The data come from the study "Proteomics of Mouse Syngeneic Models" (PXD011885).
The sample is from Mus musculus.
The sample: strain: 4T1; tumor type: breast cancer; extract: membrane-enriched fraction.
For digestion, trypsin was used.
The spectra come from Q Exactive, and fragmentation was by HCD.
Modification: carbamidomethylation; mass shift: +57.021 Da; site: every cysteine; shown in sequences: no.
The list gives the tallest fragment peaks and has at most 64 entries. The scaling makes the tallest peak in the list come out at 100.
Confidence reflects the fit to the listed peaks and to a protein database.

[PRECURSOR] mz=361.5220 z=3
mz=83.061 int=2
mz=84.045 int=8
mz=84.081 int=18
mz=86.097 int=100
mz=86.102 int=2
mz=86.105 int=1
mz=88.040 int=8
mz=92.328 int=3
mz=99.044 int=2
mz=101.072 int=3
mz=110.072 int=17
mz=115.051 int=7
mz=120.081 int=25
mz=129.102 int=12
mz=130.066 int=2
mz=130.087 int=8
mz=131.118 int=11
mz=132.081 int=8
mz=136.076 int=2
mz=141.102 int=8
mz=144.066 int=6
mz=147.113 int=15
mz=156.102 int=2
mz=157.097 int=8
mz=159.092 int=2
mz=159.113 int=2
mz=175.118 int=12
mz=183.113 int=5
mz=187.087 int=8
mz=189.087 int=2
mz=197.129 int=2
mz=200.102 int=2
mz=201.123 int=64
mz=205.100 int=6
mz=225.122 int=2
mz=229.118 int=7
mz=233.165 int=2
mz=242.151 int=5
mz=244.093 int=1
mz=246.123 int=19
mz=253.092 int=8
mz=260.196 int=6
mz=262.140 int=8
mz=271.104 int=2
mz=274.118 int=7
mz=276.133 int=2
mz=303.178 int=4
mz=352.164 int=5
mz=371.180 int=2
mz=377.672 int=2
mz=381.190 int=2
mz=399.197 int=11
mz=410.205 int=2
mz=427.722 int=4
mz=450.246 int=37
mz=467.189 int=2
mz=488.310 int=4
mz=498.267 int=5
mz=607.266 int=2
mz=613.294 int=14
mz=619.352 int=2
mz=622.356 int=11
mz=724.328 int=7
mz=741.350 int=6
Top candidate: DLLQDVHDK
Probability correct: 99%
Next best: none
PTMs: none
Precursor error: +3.5 ppm
Matched intensity: 58%
Cleavages seen: 7 of 8
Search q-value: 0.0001
Measured neutral mass: 1081.544 Da
Order not shown by the fragments: D1-L2
Interpreted peaks: [(86.097, "Imm-L/I"), (201.123, "a2"), (84.081, "Imm-K-NH3"), (110.072, "Imm-H"), (147.113, "y1"), (613.294, "y5"), (129.102, "y1-H2O"), (399.197, "y3"), (88.040, "a1"), (84.045, "Imm-Q-NH3"), (130.087, "y1-NH3"), (262.140, "y2"), (253.092, "internal-HD"), (724.328, "y6-NH3"), (229.118, "b2"), (741.350, "y6"), (498.267, "y4"), (242.151, "internal-LQ"), (427.722, "y7++"), (101.072, "Imm-Q"), (371.180, "y6++"), (200.102, "y3++"), (467.189, "internal-DVHD"), (381.190, "y3-H2O"), (244.093, "internal-QD")]